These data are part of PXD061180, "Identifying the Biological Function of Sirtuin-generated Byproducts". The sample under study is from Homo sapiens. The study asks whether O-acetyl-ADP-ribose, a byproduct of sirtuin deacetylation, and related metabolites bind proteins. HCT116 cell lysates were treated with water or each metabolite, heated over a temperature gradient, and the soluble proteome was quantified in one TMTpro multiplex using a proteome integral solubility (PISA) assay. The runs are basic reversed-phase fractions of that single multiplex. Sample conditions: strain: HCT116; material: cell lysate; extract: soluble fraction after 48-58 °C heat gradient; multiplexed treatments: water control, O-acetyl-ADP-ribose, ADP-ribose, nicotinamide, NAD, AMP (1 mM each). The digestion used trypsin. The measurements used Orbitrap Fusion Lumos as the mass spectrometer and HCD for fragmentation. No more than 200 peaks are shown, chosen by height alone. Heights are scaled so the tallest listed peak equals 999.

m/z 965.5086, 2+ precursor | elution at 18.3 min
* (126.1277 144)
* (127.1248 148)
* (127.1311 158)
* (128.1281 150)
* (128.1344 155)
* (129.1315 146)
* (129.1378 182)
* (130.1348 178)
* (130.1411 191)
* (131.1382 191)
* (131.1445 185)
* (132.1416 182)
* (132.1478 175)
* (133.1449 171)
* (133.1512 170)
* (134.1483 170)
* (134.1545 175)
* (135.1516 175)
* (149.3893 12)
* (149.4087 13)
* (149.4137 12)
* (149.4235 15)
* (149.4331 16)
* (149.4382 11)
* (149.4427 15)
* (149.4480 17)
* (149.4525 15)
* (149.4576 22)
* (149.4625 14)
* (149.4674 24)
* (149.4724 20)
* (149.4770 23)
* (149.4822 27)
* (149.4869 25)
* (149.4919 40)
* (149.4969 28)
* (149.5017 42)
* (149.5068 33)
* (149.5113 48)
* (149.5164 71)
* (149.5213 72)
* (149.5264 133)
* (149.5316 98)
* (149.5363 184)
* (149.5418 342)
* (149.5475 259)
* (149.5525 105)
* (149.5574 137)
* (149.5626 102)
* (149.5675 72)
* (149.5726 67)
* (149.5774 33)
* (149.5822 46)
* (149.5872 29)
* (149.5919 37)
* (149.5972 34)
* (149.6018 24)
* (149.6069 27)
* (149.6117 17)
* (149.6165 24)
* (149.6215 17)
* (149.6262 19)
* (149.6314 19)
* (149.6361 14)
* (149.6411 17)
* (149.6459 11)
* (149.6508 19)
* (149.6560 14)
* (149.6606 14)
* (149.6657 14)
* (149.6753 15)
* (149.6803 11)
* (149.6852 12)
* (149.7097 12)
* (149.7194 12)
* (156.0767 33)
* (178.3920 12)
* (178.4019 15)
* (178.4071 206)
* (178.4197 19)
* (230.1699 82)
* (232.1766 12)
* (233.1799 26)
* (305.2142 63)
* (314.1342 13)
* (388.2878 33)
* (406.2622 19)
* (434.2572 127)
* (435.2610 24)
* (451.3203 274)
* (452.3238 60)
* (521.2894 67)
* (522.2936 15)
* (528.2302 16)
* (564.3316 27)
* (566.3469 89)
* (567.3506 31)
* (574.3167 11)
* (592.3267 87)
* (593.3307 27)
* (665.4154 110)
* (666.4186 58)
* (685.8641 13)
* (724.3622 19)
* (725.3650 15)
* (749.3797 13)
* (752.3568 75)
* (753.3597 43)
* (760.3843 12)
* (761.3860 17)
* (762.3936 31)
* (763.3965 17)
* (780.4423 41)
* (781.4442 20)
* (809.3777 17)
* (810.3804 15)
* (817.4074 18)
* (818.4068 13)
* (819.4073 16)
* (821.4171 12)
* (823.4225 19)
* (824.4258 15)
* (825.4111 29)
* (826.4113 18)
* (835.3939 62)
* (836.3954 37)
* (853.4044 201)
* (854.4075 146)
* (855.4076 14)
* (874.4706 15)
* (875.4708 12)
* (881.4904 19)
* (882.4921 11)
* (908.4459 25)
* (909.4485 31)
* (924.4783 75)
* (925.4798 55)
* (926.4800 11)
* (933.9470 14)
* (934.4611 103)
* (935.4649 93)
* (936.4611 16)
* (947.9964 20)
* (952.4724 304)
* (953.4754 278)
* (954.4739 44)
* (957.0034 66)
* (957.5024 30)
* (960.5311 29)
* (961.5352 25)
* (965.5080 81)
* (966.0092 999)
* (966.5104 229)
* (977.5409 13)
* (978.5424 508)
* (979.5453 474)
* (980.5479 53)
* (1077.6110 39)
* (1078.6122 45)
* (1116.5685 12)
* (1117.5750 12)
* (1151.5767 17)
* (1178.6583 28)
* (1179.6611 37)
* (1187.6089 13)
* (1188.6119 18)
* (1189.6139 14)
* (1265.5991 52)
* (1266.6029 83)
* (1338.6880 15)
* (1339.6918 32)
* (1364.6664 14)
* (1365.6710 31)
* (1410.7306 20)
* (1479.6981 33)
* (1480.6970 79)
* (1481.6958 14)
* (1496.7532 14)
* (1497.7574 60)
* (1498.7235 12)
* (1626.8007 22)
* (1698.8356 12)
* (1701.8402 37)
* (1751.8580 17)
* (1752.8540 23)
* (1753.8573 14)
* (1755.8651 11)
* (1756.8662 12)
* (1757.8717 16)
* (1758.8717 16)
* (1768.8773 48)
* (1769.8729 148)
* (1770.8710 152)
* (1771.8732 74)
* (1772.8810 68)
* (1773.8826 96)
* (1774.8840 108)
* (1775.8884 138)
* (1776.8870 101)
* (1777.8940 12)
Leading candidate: [+304.2071]-ESAC[+57.0215]TVPTDVDK[+304.2071], firm
Modified residues: a TMTpro tag on the N-terminus, carbamidomethylation on C4 and a TMTpro tag on K12
Molecular formula: C69[13C]14H138N16[15N]4O29S
Theoretical neutral mass: 1929.0010 Da
Explained intensity: 55%
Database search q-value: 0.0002
Order not shown by the fragments: none
What each peak is: 451.3203 -> y1+, 566.3469 -> y2+, 665.4154 -> y3+, 780.4423 -> y4+, 881.4904 -> y5+, 978.5424 -> y6+, 1077.6110 -> y7+, 1178.6583 -> y8+, 1338.6880 -> y9+, 1496.7532 -> y11+, 434.2572 -> b1+, 521.2894 -> b2+, 592.3267 -> b3+, 752.3568 -> b4+, 853.4044 -> b5+, 952.4724 -> b6+, 1265.5991 -> b9+, 1364.6664 -> b10+, 1479.6981 -> b11+, 960.5311 -> y6-H2O+, 574.3167 -> b3-H2O+, 835.3939 -> b5-H2O+, 934.4611 -> b6-H2O+, 406.2622 -> a1+, 564.3316 -> a3+, 724.3622 -> a4+, 825.4111 -> a5+, 924.4783 -> a6+, 957.0034 -> prec-NH3++, 965.5080 -> prec++, 314.1342 -> internal-PTD, 528.2302 -> internal-PTDVD, 305.2142 -> intact tag, 126.1277 -> tag reporter, 127.1248 -> tag reporter, 127.1311 -> tag reporter, 128.1281 -> tag reporter, 128.1344 -> tag reporter, 129.1315 -> tag reporter, 129.1378 -> tag reporter, 130.1348 -> tag reporter, 130.1411 -> tag reporter, 131.1382 -> tag reporter, 131.1445 -> tag reporter, 132.1416 -> tag reporter, 132.1478 -> tag reporter, 133.1449 -> tag reporter, 133.1512 -> tag reporter, 134.1483 -> tag reporter, 134.1545 -> tag reporter, 135.1516 -> tag reporter, 435.2610 -> b1+ iso1, 452.3238 -> y1+ iso1, 522.2936 -> b2+ iso1, 567.3506 -> y2+ iso1, 593.3307 -> b3+ iso1, 666.4186 -> y3+ iso1, 725.3650 -> a4+ iso1, 753.3597 -> b4+ iso1, 781.4442 -> y4+ iso1, 826.4113 -> a5+ iso1, 836.3954 -> b5-H2O+ iso1, 854.4075 -> b5+ iso1, 855.4076 -> b5+ iso2, 882.4921 -> y5+ iso1, 925.4798 -> a6+ iso1, 926.4800 -> a6+ iso2, 935.4649 -> b6-H2O+ iso1, 936.4611 -> b6-H2O+ iso2, 953.4754 -> b6+ iso1, 954.4739 -> b6+ iso2, 957.5024 -> prec-NH3++ iso1, 961.5352 -> y6-H2O+ iso1, 979.5453 -> y6+ iso1, 980.5479 -> y6+ iso2, 1078.6122 -> y7+ iso1, 1179.6611 -> y8+ iso1